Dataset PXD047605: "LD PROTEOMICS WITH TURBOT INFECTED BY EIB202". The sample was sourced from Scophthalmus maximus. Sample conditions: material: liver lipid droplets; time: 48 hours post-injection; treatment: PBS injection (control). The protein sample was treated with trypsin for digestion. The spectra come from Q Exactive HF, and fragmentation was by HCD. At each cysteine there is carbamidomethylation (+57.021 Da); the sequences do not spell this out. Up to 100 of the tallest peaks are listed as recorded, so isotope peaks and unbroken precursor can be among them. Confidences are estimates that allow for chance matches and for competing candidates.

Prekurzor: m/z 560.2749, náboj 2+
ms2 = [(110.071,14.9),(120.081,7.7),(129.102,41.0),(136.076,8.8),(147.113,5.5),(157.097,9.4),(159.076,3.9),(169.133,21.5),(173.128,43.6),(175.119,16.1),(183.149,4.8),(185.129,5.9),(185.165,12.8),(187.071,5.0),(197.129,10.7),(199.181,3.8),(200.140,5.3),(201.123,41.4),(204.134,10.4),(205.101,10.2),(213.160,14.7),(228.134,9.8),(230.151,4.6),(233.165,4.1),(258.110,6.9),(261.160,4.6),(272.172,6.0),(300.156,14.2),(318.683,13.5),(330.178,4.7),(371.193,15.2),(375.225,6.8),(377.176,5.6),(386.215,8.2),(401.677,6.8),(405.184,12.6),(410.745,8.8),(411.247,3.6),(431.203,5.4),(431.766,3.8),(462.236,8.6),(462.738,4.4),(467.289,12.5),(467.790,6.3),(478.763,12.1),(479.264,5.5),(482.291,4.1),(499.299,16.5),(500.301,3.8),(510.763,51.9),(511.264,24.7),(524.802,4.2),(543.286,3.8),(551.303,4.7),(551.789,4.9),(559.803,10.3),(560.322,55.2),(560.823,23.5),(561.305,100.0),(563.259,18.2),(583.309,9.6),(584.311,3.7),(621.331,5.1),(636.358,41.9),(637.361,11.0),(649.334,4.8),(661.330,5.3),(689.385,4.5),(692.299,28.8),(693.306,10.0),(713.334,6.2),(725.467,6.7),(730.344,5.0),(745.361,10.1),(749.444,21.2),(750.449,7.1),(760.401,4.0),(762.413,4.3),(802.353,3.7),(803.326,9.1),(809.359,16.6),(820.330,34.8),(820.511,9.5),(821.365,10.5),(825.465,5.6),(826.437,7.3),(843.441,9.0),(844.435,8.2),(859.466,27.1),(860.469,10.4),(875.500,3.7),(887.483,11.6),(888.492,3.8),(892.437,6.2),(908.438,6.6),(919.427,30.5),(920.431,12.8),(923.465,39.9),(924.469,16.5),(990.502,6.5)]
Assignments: 175.119 (y1), 377.176 (y3), 563.259 (y4), 692.299 (y5), 919.427 (y7), 201.123 (b2), 802.353 (y6-H2O), 803.326 (y6-NH3), 401.677 (y6-H2O^2+), 173.128 (a2), 693.306 (y5 13C), 920.431 (y7 13C)
Shortlist:
#1 SLVQEWSDR (confidence 99%)
Theoretical neutral mass: 1118.5356 Da | Error: -0.3 ppm | Cleavages seen: 5 of 8 | Neutral mass: 1118.535 Da | Order not shown by the fragments: S1-L2, V3-Q4, S7-D8